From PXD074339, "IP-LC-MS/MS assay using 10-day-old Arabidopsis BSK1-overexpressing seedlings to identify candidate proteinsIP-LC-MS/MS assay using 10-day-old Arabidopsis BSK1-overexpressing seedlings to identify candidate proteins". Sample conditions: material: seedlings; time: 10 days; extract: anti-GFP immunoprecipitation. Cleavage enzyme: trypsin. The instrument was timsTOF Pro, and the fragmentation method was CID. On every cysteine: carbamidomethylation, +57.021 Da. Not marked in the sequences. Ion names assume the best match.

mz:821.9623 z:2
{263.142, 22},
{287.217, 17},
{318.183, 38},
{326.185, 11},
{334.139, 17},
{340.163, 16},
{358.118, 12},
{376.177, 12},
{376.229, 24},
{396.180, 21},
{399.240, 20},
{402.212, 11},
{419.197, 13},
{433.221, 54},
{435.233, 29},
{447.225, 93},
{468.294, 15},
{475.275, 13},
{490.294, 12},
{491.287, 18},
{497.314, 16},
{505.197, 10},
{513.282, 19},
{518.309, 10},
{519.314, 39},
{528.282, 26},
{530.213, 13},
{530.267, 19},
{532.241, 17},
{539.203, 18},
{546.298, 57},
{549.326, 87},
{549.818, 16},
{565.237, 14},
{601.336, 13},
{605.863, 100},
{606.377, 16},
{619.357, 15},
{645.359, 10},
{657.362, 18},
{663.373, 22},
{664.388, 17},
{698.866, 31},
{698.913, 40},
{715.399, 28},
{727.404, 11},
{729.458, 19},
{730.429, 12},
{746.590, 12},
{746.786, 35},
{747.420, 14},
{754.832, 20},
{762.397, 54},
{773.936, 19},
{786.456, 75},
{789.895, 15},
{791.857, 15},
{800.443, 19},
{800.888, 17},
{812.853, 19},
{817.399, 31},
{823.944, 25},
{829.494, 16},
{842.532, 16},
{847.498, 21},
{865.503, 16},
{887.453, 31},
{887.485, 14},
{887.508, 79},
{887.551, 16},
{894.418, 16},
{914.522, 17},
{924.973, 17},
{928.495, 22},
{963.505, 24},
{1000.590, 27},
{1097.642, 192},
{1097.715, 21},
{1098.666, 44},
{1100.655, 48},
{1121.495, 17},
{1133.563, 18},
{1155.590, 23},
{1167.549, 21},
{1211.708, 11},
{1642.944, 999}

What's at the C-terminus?
Arginine, written R.

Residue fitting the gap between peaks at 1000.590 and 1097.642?
The step is 97.052; proline (P) has residue mass 97.053 and matches it.

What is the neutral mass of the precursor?
The value is 1641.910 Da, the product of (m/z − 1.00728) and 2.

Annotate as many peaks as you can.
ion	m/z
y5	601.336
y7	786.456
y8	887.508
y9	1000.590
y10	1097.642
y10++	549.326
y11++	605.863
y12++	663.373
b3	318.183
b5	546.298
b9	914.522
b5-H2O	528.282
int. FADL	447.225
int. PITGK	497.314

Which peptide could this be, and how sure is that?
VFADLPITGKPTEVR
Conf.: 0.99

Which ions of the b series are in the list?
b3, b5 and b9.

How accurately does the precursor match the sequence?
The error is +0.6 ppm relative to the theoretical m/z of 821.9618.